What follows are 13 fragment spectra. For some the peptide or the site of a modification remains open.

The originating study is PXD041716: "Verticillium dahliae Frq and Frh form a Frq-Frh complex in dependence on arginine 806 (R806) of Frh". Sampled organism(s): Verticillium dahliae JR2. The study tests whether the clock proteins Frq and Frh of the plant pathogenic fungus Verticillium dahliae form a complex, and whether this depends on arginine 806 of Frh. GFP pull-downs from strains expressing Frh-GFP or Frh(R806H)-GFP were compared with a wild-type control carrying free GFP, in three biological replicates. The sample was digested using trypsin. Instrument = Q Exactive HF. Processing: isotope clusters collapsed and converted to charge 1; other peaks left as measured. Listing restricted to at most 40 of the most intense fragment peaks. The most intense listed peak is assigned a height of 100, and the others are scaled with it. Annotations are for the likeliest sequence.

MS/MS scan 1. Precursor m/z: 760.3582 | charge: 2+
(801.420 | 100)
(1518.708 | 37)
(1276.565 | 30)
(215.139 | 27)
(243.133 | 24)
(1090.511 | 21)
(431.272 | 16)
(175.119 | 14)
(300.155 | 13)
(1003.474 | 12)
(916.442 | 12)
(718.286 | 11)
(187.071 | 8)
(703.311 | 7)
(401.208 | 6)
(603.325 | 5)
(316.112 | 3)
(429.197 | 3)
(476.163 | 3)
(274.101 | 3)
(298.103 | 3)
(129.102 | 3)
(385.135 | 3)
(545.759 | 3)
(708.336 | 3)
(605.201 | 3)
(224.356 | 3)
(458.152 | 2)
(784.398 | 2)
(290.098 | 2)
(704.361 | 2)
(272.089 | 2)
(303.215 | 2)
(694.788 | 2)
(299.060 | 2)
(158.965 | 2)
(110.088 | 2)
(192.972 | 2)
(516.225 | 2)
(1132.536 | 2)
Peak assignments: y1 175.119; y2 303.215; y3 431.272; y5 603.325; y6 704.361; y7 801.420; y7++ 401.208; y8 916.442; y9 1003.474; y10 1090.511; y10++ 545.759; y12 1276.565; y13++ 703.311; b2 243.133; b3 300.155; b4 429.197; b5 516.225; b7 718.286; y7-NH3 784.398; y13-NH3++ 694.788; a2 215.139; p 1518.708; EG internal 187.071; SSD-H2O internal 272.089; GES internal 274.101; SSD internal 290.098; EGE-H2O internal 298.103; EGE internal 316.112
Match: LEGESSDPTGDQKR as its M+1 isotope
Conf.: almost certain, 99%

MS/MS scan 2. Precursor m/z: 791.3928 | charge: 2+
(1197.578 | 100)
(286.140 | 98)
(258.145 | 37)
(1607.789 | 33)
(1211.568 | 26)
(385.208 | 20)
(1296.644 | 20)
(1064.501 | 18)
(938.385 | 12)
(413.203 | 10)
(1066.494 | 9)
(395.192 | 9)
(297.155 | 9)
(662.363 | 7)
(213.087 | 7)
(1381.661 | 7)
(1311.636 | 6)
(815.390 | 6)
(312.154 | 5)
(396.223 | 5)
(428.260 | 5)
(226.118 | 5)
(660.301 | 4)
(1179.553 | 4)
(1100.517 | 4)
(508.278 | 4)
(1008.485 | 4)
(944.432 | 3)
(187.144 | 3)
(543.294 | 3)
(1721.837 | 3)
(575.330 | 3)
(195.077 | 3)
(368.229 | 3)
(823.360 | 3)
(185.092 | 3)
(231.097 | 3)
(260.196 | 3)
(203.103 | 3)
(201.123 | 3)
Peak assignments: y2 260.196; y6 815.390; y7 944.432; y9 1100.517; y10 1197.578; y11 1296.644; b2 286.140; b3 385.208; y10-H2O 1179.553; a2 258.145; PGVENY internal 660.301
Match: (cam)-VEVPGVENYYDKL
Conf.: more likely than not, 65%
Runners-up: VE(cam)VPGVENYYDKL (less likely, 5%); anything else (less likely, 30%)

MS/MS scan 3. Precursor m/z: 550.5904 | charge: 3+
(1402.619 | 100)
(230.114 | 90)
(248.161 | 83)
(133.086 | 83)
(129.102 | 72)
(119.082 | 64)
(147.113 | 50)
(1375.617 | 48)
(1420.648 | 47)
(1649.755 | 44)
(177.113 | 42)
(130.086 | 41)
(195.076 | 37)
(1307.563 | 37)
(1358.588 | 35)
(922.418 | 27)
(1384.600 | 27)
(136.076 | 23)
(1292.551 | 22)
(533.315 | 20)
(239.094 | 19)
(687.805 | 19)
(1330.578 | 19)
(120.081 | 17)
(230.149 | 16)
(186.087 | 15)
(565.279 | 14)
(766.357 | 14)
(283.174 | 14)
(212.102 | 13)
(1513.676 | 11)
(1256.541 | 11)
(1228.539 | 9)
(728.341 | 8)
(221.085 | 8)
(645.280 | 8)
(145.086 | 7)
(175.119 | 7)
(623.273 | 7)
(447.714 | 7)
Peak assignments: y1 147.113; y2 248.161; y5 565.279; y6 728.341; y11 1307.563; y12 1420.648; b2 230.114; b8 922.418; b12 1402.619; y1-H2O 129.102; y1-NH3 130.086; y2-H2O 230.149; y11-H2O++ 645.280; b2-H2O 212.102; b11-NH3 1256.541; b12-H2O 1384.600; p 1649.755; imm Y 136.076
Match: TQIGELLEYSTETK with a calcium ion in place of two protons (+37.947 Da); the site is not settled
Conf.: about even, 40%
Runners-up: anything else (about even, 60%)

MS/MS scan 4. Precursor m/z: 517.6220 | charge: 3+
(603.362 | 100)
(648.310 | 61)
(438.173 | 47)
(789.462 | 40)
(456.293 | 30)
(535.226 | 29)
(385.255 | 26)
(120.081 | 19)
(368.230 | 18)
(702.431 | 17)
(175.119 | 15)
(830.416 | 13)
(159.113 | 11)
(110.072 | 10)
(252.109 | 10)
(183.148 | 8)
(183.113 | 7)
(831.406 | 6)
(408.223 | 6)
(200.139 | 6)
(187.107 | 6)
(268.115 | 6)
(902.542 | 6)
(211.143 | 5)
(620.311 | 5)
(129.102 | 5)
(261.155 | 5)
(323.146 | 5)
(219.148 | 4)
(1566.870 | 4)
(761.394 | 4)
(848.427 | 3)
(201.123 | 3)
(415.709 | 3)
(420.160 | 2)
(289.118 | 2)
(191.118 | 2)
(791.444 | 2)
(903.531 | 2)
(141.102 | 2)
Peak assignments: y1 175.119; y3 385.255; y4 456.293; y5 603.362; y6 702.431; y7 789.462; y8 902.542; b2 252.109; b3 323.146; b4 438.173; b5 535.226; b5++ 268.115; b6 648.310; b7 761.394; b8 848.427; y3-NH3 368.230; b4-H2O 420.160; b8-H2O 830.416; b8-NH3 831.406; b8-H2O++ 415.709; a6 620.311; SV-CO internal 159.113; LS-H2O internal 183.113; PL-CO internal 183.148; SV internal 187.107; LS internal 201.123; PL internal 211.143; imm H 110.072; imm F 120.081
Match: HNADPLLSVFAPIR as its M+1 isotope
Conf.: almost certain, 99%

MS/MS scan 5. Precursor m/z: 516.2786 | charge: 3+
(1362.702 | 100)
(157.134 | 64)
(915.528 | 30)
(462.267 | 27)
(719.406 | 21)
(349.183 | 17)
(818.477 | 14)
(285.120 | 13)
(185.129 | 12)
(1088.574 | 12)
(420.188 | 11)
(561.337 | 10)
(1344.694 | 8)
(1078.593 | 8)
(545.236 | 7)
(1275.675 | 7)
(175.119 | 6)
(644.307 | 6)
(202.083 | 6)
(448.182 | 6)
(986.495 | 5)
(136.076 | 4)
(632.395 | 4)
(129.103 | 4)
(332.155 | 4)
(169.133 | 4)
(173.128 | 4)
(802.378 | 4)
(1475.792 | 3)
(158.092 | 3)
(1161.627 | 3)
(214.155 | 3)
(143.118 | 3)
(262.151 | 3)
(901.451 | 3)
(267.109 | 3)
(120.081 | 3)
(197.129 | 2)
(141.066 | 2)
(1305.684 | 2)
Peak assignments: y1 175.119; y4 462.267; y5 561.337; y7 719.406; b10 986.495; y1-NH3 158.092; b2-H2O 141.066
Match: TGSSRPEIASVSSLR
Conf.: highly likely, 85%
Runners-up: anything else (less likely, 15%)

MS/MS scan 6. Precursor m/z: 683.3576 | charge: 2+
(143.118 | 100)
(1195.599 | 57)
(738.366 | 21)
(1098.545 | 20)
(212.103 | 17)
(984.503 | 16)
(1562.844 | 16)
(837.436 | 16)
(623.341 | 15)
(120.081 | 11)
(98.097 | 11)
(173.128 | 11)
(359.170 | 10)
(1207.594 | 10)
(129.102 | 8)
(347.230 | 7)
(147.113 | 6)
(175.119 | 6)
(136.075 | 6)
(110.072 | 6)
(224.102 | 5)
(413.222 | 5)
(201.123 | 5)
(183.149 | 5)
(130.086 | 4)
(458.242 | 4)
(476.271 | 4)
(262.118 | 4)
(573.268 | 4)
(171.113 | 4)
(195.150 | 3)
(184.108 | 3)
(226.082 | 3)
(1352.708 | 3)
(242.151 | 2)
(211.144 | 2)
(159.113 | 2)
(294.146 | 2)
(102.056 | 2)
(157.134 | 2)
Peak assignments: y1 147.113; y3 347.230; y4 476.271; y5 623.341; y6 738.366; y7 837.436; y8 984.503; y9 1098.545; y10 1195.599; b1 171.113; y1-H2O 129.102; y1-NH3 130.086; a1 143.118; SL-CO internal 173.128; PN-CO internal 184.108; SL internal 201.123; PN internal 212.103; NF internal 262.118; PNF internal 359.170; PNFV internal 458.242; PNFVD internal 573.268; imm E 102.056; imm F 120.081
Match: (cam)-IPNFVDFESLK
Conf.: highly likely, 90%

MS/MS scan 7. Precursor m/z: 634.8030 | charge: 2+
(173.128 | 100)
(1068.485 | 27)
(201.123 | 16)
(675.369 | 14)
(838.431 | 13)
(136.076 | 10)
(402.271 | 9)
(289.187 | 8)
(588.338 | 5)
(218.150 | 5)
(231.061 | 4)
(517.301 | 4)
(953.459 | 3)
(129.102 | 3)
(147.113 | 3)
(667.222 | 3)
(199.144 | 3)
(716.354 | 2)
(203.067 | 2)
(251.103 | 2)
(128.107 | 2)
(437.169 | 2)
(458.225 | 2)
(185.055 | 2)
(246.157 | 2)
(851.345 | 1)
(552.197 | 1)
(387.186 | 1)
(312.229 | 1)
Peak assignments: y1 147.113; y2 218.150; y3 289.187; y4 402.271; y5 517.301; y6 588.338; y7 675.369; y8 838.431; y9 953.459; y10 1068.485; b2 201.123; y1-H2O 129.102; a2 173.128; N(deam)D-CO internal 203.067; N(deam)D internal 231.061; YS internal 251.103; SADL internal 387.186; DYSA internal 437.169; imm Y 136.076
Match: SLN(deam)DYSADLAAK
Conf.: almost certain, 99%

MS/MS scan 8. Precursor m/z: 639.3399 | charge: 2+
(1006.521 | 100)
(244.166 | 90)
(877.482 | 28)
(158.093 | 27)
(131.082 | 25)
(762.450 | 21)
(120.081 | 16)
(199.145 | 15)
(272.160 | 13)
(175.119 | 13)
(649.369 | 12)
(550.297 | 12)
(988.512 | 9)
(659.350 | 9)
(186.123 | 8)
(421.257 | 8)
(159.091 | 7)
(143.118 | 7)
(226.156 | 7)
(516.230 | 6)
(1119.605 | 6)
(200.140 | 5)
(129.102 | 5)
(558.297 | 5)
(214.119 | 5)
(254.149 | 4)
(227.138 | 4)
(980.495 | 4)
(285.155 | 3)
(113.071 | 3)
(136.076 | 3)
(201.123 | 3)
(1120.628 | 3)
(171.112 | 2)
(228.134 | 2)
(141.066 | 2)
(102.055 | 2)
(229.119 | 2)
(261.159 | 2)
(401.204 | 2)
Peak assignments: y1 175.119; y3 421.257; y4 550.297; y5 649.369; y6 762.450; y7 877.482; y8 1006.521; y9 1119.605; b2 272.160; b3 401.204; b4 516.230; y1-NH3 158.093; y8-H2O 988.512; b2-H2O 254.149; a1 131.082; a2 244.166; DL-CO internal 201.123; DL internal 229.119; imm E 102.055; imm F 120.081
Match: (cam)-TIEDLVEFVR
Conf.: more likely than not, 80%
Runners-up: anything else (less likely, 20%)

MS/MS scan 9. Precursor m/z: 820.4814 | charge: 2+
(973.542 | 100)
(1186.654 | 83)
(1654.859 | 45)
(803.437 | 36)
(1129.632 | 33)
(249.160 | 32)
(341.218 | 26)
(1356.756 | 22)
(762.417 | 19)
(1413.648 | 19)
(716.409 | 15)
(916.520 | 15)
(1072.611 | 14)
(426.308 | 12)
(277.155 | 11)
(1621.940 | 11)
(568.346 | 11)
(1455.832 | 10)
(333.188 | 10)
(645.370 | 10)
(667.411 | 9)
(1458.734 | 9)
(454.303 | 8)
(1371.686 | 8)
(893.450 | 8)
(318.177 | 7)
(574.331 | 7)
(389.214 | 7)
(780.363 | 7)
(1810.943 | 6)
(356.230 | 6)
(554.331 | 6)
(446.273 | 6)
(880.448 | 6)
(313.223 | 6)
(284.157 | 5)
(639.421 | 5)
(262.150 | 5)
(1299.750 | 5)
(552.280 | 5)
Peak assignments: y2 262.150; y3 333.188; y4 446.273; y5 574.331; y6 645.370; y7 716.409; y8 803.437; y9 916.520; y10 973.542; y11 1072.611; y12 1129.632; y13 1186.654; y14 1299.750; y15 1356.756; y16 1455.832; b4 341.218; b5 454.303; b7 568.346; b8 667.411; a4 313.223; a5 426.308; a8 639.421
Match: AIVGLGGVGLSAAQIASR
Conf.: almost certain, 99%

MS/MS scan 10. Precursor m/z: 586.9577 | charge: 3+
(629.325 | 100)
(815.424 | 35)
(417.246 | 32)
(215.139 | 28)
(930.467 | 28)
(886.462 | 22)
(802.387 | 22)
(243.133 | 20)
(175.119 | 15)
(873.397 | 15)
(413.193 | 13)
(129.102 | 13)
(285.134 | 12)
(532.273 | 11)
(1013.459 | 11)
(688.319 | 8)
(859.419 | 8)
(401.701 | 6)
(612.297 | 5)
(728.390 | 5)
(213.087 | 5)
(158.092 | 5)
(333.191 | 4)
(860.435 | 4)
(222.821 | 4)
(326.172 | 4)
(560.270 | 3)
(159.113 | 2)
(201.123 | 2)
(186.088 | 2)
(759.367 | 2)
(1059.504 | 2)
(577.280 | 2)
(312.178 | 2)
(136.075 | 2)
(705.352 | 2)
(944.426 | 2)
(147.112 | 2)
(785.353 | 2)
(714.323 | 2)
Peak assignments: y1 175.119; y3 417.246; y4 532.273; y5 629.325; y6 728.390; y7 815.424; y8 886.462; b2 285.134; b3 413.193; b5 688.319; b7 873.397; y1-NH3 158.092; y5-NH3 612.297; b9-H2O 1013.459; NA internal 186.088; PD internal 213.087; LE-CO internal 215.139; LE internal 243.133; PDL internal 326.172
Match: FHQFQNAASVPDLER
Conf.: almost certain, 99%

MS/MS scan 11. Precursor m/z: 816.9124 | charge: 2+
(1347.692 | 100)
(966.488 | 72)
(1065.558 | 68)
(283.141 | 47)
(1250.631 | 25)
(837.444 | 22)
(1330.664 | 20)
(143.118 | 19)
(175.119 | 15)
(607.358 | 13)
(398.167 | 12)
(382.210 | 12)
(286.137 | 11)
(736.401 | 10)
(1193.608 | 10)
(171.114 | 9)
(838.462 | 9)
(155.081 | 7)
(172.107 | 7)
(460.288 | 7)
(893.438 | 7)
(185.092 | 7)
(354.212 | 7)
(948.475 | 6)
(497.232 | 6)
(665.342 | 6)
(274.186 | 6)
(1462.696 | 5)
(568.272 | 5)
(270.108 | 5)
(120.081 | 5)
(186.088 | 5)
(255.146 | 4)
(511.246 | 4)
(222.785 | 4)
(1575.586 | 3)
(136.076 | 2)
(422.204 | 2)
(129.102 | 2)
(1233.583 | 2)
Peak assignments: y1 175.119; y2 274.186; y4 460.288; y5 607.358; y6 736.401; y7 837.444; y8 966.488; y9 1065.558; y10 1193.608; y11 1250.631; y12 1347.692; y13 1462.696; b2 171.114; b3 286.137; b6 568.272; y8-H2O 948.475; y12-NH3 1330.664; y12-H2O++ 665.342; b5-H2O 422.204; a2 143.118; PG internal 155.081; GQ internal 186.088; DPG internal 270.108; PGQ internal 283.141; PGQV internal 382.210; DPGQ internal 398.167; PGQVE internal 511.246; imm F 120.081
Match: GIDPGQVETEFSVVR
Conf.: almost certain, 99%

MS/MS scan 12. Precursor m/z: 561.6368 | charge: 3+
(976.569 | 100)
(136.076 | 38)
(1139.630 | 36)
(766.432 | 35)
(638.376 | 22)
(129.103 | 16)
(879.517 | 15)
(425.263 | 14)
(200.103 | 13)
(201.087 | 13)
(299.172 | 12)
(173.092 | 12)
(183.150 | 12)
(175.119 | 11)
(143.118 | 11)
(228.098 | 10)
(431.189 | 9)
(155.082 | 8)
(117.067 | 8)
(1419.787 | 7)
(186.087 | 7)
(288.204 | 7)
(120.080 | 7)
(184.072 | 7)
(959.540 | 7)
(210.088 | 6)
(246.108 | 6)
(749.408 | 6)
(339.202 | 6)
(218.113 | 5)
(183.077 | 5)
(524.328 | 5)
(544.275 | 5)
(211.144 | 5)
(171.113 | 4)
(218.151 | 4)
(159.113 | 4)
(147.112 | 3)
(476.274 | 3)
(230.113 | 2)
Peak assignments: y1 175.119; y2 288.204; y3 425.263; y4 524.328; y5 638.376; y6 766.432; y7 879.517; y8 976.569; y9 1139.630; b2 246.108; b4 431.189; b5 544.275; y6-NH3 749.408; y8-NH3 959.540; b2-H2O 228.098; a1 117.067; a2 218.113; GI-CO internal 143.118; GI internal 171.113; PL-CO internal 183.150; QG internal 186.087; PL internal 211.144; TQ internal 230.113; QGI internal 299.172; PLQ internal 339.202; imm Y 136.076
Match: (cam)-STQGIYPLQNVHIR
Conf.: more likely than not, 75%
Runners-up: anything else (less likely, 25%)

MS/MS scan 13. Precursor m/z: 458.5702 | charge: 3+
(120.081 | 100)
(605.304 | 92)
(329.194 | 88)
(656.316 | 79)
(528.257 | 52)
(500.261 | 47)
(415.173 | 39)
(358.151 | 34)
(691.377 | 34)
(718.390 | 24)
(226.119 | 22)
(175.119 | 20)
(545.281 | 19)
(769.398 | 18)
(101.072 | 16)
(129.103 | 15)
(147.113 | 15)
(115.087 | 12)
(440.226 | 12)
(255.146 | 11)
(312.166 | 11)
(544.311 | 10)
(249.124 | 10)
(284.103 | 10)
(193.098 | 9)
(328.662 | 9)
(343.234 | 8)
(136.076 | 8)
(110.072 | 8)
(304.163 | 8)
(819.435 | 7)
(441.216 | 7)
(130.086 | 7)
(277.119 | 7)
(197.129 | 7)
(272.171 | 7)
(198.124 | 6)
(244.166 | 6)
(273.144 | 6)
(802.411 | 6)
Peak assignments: y1 175.119; y2 272.171; y3 329.194; y5 605.304; y6 718.390; b2 358.151; b3 415.173; b4 528.257; b5 656.316; b5++ 328.662; b6 769.398; y2-NH3 255.146; y3-NH3 312.166; y4-H2O 440.226; y9-NH3++ 500.261; a1 193.098; FE-CO internal 249.124; FE internal 277.119; imm Q 101.072; imm H 110.072; imm F 120.081; imm Y 136.076
Match: (cam)-YHGIQIFEGPR
Conf.: more likely than not, 65%
Runners-up: YH(cam)GIQIFEGPR (less likely, 10%); anything else (less likely, 25%)